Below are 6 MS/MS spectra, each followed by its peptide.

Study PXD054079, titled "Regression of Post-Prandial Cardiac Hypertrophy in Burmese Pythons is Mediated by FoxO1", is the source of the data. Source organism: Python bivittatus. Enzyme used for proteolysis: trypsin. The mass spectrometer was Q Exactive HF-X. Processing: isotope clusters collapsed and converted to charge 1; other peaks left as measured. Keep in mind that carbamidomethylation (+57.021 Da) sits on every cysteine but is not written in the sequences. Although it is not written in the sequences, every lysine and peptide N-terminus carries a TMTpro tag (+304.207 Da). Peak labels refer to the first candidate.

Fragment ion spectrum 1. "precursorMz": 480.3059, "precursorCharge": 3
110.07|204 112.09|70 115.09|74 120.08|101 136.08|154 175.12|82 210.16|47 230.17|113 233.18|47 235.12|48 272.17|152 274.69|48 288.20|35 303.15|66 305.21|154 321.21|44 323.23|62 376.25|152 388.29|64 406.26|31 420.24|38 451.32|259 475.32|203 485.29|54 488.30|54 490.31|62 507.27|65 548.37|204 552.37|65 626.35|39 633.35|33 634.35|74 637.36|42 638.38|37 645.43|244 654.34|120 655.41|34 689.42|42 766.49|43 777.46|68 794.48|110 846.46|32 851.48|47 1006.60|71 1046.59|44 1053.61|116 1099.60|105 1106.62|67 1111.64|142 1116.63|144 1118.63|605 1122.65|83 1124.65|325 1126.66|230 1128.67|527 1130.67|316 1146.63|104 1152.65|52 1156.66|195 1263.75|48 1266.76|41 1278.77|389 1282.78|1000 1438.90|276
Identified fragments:
451.32 → y1
548.37 → y2
274.69 → y2 2+
645.43 → y3
376.25 → b1
475.32 → b2
638.38 → b3
794.48 → b4
777.46 → b4-NH3
766.49 → a4
1438.90 → precursor
112.09 → imm R-NH3
136.08 → imm Y
305.21 → cleaved tag
Best candidate: AVYRPPK - secure, 99%
Elemental formula: C55[13C]14H113N13[15N]4O15 | Bond coverage: 6 of 6 | Taxon: Python bivittatus

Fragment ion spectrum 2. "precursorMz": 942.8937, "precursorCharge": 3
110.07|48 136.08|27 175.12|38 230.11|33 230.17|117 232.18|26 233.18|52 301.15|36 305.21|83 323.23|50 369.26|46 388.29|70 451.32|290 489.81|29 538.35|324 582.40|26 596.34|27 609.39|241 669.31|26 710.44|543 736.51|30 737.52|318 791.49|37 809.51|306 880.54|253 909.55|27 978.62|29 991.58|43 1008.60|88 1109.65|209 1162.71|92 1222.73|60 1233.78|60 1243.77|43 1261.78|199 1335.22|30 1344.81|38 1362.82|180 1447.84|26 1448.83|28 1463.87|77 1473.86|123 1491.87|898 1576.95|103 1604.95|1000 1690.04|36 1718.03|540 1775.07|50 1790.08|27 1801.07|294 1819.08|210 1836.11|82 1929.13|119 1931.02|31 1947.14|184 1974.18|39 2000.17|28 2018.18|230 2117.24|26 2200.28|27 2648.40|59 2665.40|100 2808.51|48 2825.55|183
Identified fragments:
451.32 → y1
538.35 → y2
609.39 → y3
710.44 → y4
809.51 → y5
880.54 → y6
1008.60 → y7
1109.65 → y8
1222.73 → y9
737.52 → b1
369.26 → b1 2+
978.62 → b4
489.81 → b4 2+
1162.71 → b6
1261.78 → b7
1362.82 → b8
1491.87 → b9
1604.95 → b10
1718.03 → b11
1819.08 → b12
1947.14 → b13
2018.18 → b14
2117.24 → b15
791.49 → y5-H2O
991.58 → y7-NH3
1447.84 → y11-NH3
1243.77 → b7-H2O
1344.81 → b8-H2O
1473.86 → b9-H2O
1801.07 → b12-H2O
1929.13 → b13-H2O
2000.17 → b14-H2O
2200.28 → b16-H2O
1233.78 → a7
1463.87 → a9
1576.95 → a10
1690.04 → a11
230.11 → internal TQ
301.15 → internal TQA
305.21 → cleaved tag
1448.83 → y11-NH3 13C
Best candidate: KPSGPSVTELLTQAVTASK - secure, 99%
Elemental formula: C107[13C]21H219N25[15N]6O38 | Bond coverage: 15 of 18 | Taxon: Python bivittatus

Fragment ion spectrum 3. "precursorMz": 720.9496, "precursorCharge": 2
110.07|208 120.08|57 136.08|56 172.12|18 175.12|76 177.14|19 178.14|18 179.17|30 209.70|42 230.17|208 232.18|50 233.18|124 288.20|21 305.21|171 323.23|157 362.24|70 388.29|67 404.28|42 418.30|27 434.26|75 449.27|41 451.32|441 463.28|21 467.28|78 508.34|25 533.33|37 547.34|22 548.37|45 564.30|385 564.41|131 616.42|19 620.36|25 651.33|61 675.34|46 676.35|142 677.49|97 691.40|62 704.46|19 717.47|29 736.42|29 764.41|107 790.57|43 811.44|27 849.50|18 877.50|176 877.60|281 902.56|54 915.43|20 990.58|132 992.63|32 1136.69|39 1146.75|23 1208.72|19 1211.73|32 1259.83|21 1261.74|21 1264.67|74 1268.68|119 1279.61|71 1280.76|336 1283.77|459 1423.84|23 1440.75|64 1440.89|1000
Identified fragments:
451.32 → y1
564.41 → y2
677.49 → y3
790.57 → y4
877.60 → y5
992.63 → y6
362.24 → b1
449.27 → b2
564.30 → b3
651.33 → b4
764.41 → b5
877.50 → b6
990.58 → b7
736.42 → a5
849.50 → a6
1440.89 → precursor
305.21 → cleaved tag
Best candidate: GSDSLLIK - secure, 99%
Elemental formula: C52[13C]14H115N11[15N]4O19 | Bond coverage: 7 of 7 | Taxon: Python bivittatus

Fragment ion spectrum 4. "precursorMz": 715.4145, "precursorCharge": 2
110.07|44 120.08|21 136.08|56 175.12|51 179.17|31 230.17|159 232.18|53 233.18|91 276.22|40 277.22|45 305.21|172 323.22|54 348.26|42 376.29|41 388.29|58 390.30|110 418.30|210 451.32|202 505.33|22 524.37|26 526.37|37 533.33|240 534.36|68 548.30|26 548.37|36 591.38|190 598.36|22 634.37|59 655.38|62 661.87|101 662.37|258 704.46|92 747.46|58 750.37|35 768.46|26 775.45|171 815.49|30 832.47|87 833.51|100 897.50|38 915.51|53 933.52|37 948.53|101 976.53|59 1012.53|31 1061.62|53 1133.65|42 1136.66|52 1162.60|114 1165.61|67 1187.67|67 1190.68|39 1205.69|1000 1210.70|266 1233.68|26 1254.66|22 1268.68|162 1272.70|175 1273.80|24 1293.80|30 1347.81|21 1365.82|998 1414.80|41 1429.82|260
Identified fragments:
451.32 → y1
598.36 → y2
655.38 → y3
768.46 → y4
897.50 → y5
1012.53 → y6
418.30 → b1
533.33 → b2
662.37 → b3
775.45 → b4
832.47 → b5
534.36 → y2-CH4SO
591.38 → y3-CH4SO
704.46 → y4-CH4SO
833.51 → y5-CH4SO
948.53 → y6-CH4SO
915.51 → b6-CH4SO
390.30 → a1
505.33 → a2
634.37 → a3
747.46 → a4
1429.82 → precursor
305.21 → cleaved tag
Best candidate: LDELGM[Oxidation]K - secure, 99%
Elemental formula: C50[13C]14H110N10[15N]4O19S | Bond coverage: 6 of 6 | Taxon: Python bivittatus

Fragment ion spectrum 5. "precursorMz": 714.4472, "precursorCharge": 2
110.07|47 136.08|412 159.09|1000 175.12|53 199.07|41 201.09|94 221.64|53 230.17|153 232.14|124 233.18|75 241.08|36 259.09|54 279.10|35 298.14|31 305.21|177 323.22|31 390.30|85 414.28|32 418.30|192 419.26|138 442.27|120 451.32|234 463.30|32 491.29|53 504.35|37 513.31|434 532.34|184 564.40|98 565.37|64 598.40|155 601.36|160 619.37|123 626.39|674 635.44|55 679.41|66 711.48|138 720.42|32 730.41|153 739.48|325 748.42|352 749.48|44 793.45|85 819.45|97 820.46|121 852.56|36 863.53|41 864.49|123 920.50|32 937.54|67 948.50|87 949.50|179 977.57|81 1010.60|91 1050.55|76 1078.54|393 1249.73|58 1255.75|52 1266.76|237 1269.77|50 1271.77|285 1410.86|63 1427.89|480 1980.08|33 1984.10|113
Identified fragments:
451.32 → y1
564.40 → y2
635.44 → y3
749.48 → y4
863.53 → y5
1010.60 → y6
418.30 → b1
565.37 → b2
679.41 → b3
793.45 → b4
864.49 → b5
977.57 → b6
390.30 → a1
1427.89 → precursor
305.21 → cleaved tag
Best candidate: LFNNALK - probable, 90%
Elemental formula: C54[13C]14H112N12[15N]4O16 | Bond coverage: 6 of 6

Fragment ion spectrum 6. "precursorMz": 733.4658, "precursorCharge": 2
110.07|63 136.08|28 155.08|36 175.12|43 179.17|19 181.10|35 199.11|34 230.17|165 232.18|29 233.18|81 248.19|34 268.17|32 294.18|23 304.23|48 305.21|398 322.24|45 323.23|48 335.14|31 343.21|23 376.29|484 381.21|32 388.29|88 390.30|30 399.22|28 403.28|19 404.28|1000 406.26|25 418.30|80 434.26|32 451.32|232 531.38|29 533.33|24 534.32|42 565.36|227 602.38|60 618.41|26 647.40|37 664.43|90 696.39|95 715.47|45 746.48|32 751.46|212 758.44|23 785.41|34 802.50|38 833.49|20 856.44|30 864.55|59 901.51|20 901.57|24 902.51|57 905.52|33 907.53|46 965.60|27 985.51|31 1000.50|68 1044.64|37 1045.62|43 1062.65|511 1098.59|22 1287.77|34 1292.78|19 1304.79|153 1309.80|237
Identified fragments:
451.32 → y1
565.36 → y2
664.43 → y3
751.46 → y4
864.55 → y5
965.60 → y6
1062.65 → y7
404.28 → b1
602.38 → b3
715.47 → b4
802.50 → b5
901.57 → b6
647.40 → y3-NH3
1044.64 → y7-H2O
1045.62 → y7-NH3
376.29 → a1
181.10 → internal PT-H2O
199.11 → internal PT
399.22 → internal PTIS
305.21 → cleaved tag
Best candidate: VPTISVNK - secure, 99%
Elemental formula: C54[13C]14H118N12[15N]4O18 | Bond coverage: 7 of 7 | Taxon: Python bivittatus